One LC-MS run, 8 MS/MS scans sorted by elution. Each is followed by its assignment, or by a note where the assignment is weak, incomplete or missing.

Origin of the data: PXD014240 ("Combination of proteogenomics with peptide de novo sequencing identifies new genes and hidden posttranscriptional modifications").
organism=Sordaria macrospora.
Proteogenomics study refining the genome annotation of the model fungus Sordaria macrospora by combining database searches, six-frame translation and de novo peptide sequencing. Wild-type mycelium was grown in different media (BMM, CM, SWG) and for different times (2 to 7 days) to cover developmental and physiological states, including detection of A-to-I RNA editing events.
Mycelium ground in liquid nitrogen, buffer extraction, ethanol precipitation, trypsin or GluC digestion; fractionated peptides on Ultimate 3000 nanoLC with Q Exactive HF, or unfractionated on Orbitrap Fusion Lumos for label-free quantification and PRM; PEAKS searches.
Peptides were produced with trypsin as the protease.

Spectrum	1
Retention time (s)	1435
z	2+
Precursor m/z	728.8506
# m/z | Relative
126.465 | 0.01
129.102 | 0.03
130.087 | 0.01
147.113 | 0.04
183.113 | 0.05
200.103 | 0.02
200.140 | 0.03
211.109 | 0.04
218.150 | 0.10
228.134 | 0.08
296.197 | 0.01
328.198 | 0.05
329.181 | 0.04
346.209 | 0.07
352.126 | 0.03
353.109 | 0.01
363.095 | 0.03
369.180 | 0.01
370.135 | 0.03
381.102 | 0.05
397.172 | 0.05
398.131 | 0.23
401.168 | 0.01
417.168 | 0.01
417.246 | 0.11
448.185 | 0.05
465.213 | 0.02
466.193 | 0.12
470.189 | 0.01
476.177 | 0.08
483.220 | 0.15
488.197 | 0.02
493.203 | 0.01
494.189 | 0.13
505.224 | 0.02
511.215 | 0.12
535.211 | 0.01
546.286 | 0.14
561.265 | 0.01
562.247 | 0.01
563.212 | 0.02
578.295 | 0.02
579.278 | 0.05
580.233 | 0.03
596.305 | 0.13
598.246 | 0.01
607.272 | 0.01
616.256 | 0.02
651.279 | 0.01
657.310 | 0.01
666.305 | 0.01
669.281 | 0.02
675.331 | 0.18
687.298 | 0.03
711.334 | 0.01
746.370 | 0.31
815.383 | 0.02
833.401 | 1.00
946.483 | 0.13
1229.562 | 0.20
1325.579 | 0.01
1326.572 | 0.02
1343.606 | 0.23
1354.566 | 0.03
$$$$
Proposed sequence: IND(-h2o)EGLSAEEAQAK [80%]; INDE(-h2o)GLSAEEAQAK [10%]
Peak labels (top candidate): y1-H2O at 129.10, y1-NH3 at 130.09, y1 at 147.11, internal-AQ at 200.10, a2 at 200.14, b2-NH3 at 211.11, y2 at 218.15, b2 at 228.13, y3-H2O at 328.20, y3-NH3 at 329.18, y3 at 346.21, internal-D(-h2o)EGL at 397.17, internal-ND(-h2o)EG at 398.13, internal-AEEA at 401.17, y4 at 417.25, a5 at 483.22, b5-H2O at 493.20, b5-NH3 at 494.19, b5 at 511.22, y5 at 546.29, b6-NH3 at 607.27, y6 at 675.33, b7 at 711.33, y7 at 746.37, y8-H2O at 815.38, y8 at 833.40, y9 at 946.48, y12 at 1229.56, y13-NH3 at 1326.57, y13 at 1343.61

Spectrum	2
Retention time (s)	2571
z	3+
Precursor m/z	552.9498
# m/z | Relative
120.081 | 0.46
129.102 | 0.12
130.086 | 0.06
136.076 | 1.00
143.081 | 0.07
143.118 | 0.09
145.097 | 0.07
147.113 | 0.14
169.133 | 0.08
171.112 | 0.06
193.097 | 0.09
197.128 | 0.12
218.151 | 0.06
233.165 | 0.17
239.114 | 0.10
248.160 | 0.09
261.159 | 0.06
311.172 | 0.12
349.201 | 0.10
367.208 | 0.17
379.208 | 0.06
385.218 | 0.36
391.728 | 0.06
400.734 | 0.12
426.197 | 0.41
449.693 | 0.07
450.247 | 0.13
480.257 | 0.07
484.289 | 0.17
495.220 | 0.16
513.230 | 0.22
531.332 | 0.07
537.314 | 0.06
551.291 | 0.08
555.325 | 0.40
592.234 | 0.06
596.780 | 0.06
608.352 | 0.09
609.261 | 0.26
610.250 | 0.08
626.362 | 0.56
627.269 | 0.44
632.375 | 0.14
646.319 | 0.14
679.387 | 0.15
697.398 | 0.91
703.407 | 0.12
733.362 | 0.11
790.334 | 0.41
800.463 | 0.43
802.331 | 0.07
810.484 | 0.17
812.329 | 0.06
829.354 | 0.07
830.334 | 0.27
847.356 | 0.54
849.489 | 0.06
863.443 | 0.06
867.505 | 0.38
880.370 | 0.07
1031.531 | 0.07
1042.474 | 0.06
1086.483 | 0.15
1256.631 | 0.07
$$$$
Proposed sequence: (+26)-LGNDSNYGLAAAVHTK [90%]
Modifications: an acetaldehyde adduct on the N-terminus | Calculated mass: 1655.8267 Da
Peak labels: y1-H2O at 129.10, y1-NH3 at 130.09, Imm-Y at 136.08, internal-AA at 143.08, internal-GL-CO at 143.12, y1 at 147.11, a2 at 169.13, internal-GL at 171.11, b2 at 197.13, internal-HT at 239.11, y2 at 248.16, b3 at 311.17, y7++ at 349.20, y3-H2O at 367.21, internal-AAVH at 379.21, y3 at 385.22, b4 at 426.20, y4 at 484.29, b5-H2O at 495.22, b5 at 513.23, y5-H2O at 537.31, y5 at 555.33, y6-H2O at 608.35, b6-H2O at 609.26, b6-NH3 at 610.25, y6 at 626.36, b6 at 627.27, y7-H2O at 679.39, y7 at 697.40, b7 at 790.33, y8 at 810.48, b8-H2O at 829.35, b8-NH3 at 830.33, b8 at 847.36, y9-H2O at 849.49, y9 at 867.51

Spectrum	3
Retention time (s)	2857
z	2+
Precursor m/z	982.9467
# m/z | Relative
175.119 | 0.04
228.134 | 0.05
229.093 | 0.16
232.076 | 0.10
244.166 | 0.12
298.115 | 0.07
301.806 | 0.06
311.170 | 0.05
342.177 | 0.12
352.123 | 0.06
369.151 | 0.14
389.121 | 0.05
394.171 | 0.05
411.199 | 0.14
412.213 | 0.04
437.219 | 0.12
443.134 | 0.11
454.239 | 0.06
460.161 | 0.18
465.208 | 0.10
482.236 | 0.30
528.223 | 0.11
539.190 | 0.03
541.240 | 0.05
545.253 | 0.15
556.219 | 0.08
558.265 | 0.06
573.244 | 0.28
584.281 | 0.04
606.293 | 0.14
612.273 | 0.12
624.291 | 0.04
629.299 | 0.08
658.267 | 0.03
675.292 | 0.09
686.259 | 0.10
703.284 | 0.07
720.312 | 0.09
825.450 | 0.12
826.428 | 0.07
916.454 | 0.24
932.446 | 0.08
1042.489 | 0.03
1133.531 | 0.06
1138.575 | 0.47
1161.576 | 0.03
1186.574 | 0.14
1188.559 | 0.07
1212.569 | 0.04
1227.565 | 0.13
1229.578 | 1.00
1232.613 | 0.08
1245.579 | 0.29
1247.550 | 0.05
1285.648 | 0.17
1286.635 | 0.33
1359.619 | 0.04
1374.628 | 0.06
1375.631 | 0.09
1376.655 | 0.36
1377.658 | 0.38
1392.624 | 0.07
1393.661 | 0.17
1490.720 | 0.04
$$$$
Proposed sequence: AC(cam)NNIFP(ox)SEPNVTTC(cam)PK [35%]
Peak labels: b2 at 232.08, y2 at 244.17, internal-PNV at 311.17, internal-NNI at 342.18, internal-C(cam)NN at 389.12, b4-NH3 at 443.13, b4 at 460.16, a5 at 545.25, b5-NH3 at 556.22, b5 at 573.24, y5 at 606.29, b6-NH3 at 703.28, b6 at 720.31, y8 at 916.45, y11-H2O at 1227.57, y11 at 1245.58, y12-H2O at 1374.63, y12-NH3 at 1375.63

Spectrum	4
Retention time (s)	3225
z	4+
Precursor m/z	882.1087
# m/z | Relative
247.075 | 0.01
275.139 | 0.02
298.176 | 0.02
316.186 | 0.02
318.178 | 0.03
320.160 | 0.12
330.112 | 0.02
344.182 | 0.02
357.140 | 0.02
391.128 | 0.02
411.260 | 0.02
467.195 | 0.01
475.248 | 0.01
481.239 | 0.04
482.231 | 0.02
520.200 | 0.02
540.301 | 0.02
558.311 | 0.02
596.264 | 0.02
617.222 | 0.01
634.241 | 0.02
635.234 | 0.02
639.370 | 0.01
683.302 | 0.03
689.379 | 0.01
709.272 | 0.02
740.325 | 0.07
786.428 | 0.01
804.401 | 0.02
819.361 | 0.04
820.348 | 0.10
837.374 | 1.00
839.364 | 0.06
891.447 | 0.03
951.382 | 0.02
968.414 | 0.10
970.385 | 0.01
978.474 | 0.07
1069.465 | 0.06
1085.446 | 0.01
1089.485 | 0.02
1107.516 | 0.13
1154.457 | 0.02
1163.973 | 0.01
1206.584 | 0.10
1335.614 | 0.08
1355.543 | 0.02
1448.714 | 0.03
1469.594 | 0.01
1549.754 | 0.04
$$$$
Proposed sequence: GYVM(ox)SDWNAQHTTN(deam)GAANSGMDMTMPGSDYNGK [55%]; GYVM(ox)SDWN(deam)AQHTTNGAANSGMDMTMPGSDYNGK [15%]; GYVM(ox)SDWNAQHTTNGAAN(deam)SGMDMTMPGSDYNGK [10%]
Peak labels (top candidate): internal-MD at 247.08, y3 at 318.18, b3 at 320.16, internal-PGSD at 357.14, internal-SGMD at 391.13, b4 at 467.20, y4 at 481.24, internal-PGSDY at 520.20, y5 at 596.26, y6 at 683.30, y7 at 740.33, y8-H2O at 819.36, y8-NH3 at 820.35, y8 at 837.37, b8-H2O at 951.38, y9 at 968.41, y10 at 1069.47, b22-H2O++ at 1154.46

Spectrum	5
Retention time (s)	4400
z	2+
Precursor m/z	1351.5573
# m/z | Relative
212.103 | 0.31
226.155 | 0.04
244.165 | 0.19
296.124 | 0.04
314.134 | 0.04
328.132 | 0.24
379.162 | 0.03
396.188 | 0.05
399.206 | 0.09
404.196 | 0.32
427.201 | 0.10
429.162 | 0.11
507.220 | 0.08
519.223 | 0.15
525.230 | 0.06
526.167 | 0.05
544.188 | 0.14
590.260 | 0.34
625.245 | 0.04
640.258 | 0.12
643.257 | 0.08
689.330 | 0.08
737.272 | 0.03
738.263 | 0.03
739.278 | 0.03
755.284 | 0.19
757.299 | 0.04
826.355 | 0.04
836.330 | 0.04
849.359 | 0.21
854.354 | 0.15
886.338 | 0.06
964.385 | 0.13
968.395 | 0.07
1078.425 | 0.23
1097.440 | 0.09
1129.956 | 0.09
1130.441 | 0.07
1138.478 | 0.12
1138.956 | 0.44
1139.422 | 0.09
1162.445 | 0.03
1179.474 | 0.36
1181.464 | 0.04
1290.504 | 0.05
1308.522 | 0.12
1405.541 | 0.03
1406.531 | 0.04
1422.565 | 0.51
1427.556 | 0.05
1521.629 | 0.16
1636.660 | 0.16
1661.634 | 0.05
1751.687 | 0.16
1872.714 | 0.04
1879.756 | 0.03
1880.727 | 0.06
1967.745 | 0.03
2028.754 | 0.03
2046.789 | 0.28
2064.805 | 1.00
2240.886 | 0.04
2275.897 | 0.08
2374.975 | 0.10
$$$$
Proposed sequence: C(pyrocam)IAVPNPSEDDVNETNDC(cam)VADC(cam)PK [70%]
Peak labels: internal-PN at 212.10, y2-H2O at 226.16, y2 at 244.17, internal-PSE-H2O at 296.12, internal-PSE at 314.13, b3 at 328.13, internal-PNPS at 396.19, a4 at 399.21, y3 at 404.20, b4 at 427.20, internal-PSED at 429.16, y4 at 519.22, internal-PNPSE at 525.23, internal-PSEDD at 544.19, y5 at 590.26, internal-PNPSED at 640.26, internal-PSEDDV at 643.26, y6 at 689.33, y7 at 849.36, y8 at 964.39, y9 at 1078.43, y10-NH3 at 1162.45, y10 at 1179.47, y11-H2O at 1290.50, y11 at 1308.52, y12-NH3 at 1405.54, y12 at 1422.57, y13 at 1521.63, y14 at 1636.66, y15 at 1751.69, y16 at 1880.73, y17 at 1967.75, y18-H2O at 2046.79, y18 at 2064.81, y20 at 2275.90, y21 at 2374.98

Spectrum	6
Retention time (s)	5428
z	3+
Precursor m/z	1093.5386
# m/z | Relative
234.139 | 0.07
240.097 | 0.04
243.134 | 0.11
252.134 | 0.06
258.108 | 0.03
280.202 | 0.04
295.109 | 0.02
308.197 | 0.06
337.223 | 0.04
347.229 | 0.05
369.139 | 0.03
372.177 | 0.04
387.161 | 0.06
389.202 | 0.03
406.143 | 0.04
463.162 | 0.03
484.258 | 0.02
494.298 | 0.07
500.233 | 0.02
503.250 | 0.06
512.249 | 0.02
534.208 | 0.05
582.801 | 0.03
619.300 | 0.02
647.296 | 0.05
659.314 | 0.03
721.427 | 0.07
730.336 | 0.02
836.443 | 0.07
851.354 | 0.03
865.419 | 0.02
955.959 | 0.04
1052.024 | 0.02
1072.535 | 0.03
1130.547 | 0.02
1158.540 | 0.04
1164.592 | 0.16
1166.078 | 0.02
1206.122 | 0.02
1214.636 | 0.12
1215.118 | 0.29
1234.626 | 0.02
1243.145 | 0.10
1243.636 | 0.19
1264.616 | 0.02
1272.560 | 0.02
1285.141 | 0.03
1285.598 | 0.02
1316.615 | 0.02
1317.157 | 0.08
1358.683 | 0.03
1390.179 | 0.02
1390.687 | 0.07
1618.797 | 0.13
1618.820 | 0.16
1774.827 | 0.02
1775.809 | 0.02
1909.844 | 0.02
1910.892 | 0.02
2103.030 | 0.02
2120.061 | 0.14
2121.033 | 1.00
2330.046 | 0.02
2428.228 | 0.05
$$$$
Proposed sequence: IEEQFM(ox)GPPIPLYEPLEDGRN(deam)DNIFISK [95%]
Modifications: oxidation on M6 and deamidation on N21 | Calculated mass: 3277.5853 Da
Peak labels: internal-EQ-H2O at 240.10, b2 at 243.13, internal-GPP at 252.13, internal-EQ at 258.11, internal-FM(ox) at 295.11, internal-PPI at 308.20, y3 at 347.23, b3 at 372.18, internal-RN(deam)D at 387.16, y4 at 494.30, b4 at 500.23, internal-PLYE at 503.25, y10++ at 582.80, b5 at 647.30, y6 at 721.43, b6-CH4SO at 730.34, y7 at 836.44, b7 at 851.35, y15-H2O++ at 865.42, y16++ at 955.96, y18-H2O++ at 1052.02, a10 at 1130.55, b10 at 1158.54, y10 at 1164.59, y20++ at 1166.08, y21-NH3++ at 1206.12, y21++ at 1214.64, y22-NH3++ at 1234.63, y22++ at 1243.15, y22++ 13C at 1243.64, y24++ at 1390.18, y14 at 1618.80, y16 at 1910.89, y18-H2O at 2103.03, y18 at 2121.03, y21 at 2428.23

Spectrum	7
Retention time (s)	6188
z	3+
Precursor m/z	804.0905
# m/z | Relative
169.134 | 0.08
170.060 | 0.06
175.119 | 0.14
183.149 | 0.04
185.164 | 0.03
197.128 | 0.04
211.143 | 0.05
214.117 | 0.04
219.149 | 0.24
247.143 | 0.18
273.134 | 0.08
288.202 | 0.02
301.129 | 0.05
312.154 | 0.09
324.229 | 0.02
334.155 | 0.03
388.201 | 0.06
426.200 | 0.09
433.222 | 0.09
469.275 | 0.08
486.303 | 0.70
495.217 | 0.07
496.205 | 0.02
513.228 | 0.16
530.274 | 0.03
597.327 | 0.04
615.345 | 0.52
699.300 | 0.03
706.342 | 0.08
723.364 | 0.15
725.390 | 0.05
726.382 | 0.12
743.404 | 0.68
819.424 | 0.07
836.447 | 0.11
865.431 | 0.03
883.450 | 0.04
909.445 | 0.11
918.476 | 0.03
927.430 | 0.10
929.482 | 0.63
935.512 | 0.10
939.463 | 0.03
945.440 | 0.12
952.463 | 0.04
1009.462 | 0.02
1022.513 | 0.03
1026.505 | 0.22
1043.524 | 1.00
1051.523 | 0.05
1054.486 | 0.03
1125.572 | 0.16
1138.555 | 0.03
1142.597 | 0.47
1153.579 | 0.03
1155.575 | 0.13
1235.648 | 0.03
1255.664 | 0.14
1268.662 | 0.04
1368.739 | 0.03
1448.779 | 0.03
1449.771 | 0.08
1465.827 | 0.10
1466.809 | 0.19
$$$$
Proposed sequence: VFWPVN(deam)NSPLLVNWQEPTLR [60%]; VFWPVNN(deam)SPLLVNWQEPTLR [35%]
Peak labels (top candidate): internal-PV-CO at 169.13, y1 at 175.12, internal-PL-CO at 183.15, internal-PV at 197.13, internal-PL at 211.14, internal-VN at 214.12, a2 at 219.15, b2 at 247.14, internal-NW-CO at 273.13, y2 at 288.20, internal-NW at 301.13, internal-PVN(deam) at 312.15, internal-PLL at 324.23, internal-FW at 334.16, internal-PVN(deam)N at 426.20, b3 at 433.22, y4-NH3 at 469.28, y4 at 486.30, internal-PVN(deam)NS at 513.23, b4 at 530.27, y5-H2O at 597.33, y5 at 615.35, y6-H2O at 725.39, y6-NH3 at 726.38, y6 at 743.40, b8-H2O at 927.43, y7 at 929.48, b8 at 945.44, y8-NH3 at 1026.51, y8 at 1043.52, y9-NH3 at 1125.57, b10-NH3 at 1138.56, y9 at 1142.60, b10 at 1155.58, y10 at 1255.66, b11 at 1268.66, y12-NH3 at 1448.78, y12 at 1465.83

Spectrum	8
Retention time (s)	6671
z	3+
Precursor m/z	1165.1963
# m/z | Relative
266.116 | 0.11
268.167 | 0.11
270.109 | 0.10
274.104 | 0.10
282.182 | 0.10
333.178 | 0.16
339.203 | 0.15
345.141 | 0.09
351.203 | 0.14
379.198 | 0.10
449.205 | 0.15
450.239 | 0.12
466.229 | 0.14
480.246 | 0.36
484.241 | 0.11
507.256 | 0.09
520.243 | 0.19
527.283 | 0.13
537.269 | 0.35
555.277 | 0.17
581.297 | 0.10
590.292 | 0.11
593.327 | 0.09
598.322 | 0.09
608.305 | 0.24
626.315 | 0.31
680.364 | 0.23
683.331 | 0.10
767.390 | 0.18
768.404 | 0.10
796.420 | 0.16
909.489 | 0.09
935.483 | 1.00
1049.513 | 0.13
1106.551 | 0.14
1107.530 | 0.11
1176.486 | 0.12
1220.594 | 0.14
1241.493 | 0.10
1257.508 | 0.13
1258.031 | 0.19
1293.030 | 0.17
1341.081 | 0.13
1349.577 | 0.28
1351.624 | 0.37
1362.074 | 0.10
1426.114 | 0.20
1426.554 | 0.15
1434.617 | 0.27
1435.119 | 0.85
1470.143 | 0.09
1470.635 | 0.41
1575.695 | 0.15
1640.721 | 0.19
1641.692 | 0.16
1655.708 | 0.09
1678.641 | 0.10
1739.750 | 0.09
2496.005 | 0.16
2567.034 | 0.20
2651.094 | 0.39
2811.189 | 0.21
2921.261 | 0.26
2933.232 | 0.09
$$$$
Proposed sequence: ASEGPLAGILAYTEDEVVSSDMNGNPASSIFDAK with a potassium ion in place of a proton (+37.956 Da) (unlocalised) [90%]
Peak labels: internal-GPL at 268.17, b3-H2O at 270.11, internal-SEG at 274.10, internal-PLA at 282.18, y3 at 333.18, internal-GPLA at 339.20, b4 at 345.14, y4 at 480.25, a6 at 527.28, b6-H2O at 537.27, b6 at 555.28, y5 at 593.33, b7-H2O at 608.31, b7 at 626.32, y6 at 680.36, b8 at 683.33, y7 at 767.39, b9 at 796.42, b10 at 909.49, y9 at 935.48, y10 at 1049.51, y11 at 1106.55, y12 at 1220.59, y23++ at 1257.51, y24++ at 1293.03, y25-NH3++ at 1341.08, y25++ at 1349.58, y13 at 1351.62, y27-NH3++ at 1426.11, y27++ at 1434.62, y27++ 13C at 1435.12, y28++ at 1470.14, y16 at 1640.72, b16 at 1655.71, y23-H2O at 2496.01, y24-H2O at 2567.03, y26 at 2811.19, y28-H2O at 2921.26